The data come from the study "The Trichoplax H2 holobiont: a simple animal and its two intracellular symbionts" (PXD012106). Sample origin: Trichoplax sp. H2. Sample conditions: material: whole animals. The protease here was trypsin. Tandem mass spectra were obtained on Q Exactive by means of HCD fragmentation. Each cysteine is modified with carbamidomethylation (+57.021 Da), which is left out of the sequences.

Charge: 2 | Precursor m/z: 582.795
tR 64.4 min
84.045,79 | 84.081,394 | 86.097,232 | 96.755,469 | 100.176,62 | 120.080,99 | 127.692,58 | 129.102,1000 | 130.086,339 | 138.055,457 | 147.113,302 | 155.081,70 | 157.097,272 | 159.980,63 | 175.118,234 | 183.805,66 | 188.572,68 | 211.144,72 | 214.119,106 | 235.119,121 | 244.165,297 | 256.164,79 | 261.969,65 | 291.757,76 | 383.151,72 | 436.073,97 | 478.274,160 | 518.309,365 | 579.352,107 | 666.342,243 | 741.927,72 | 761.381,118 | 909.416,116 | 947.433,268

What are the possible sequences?
GVVNEGMPHPK - confident

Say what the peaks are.
129.102 is a2, 84.081 is imm. K-NH3, 130.086 is y1-NH3, 147.113 is y1, 244.165 is y2, 157.097 is b2, 666.342 is y6, 478.274 is y4, 235.119 is int. PH, 909.416 is y8, 214.119 is int. VN, 84.045 is imm. E-H2O, 256.164 is b3

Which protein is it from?
Uncharacterized protein (TRIADDRAFT_63279, B3RVI5, Trichoplax adhaerens), residues 305 to 315.

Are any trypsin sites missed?
There are none.

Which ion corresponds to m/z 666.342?
The m/z 666.342 peak is y6, meaning the last 6 residues (GMPHPK), charge 1+.

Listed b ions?
b2 and b3.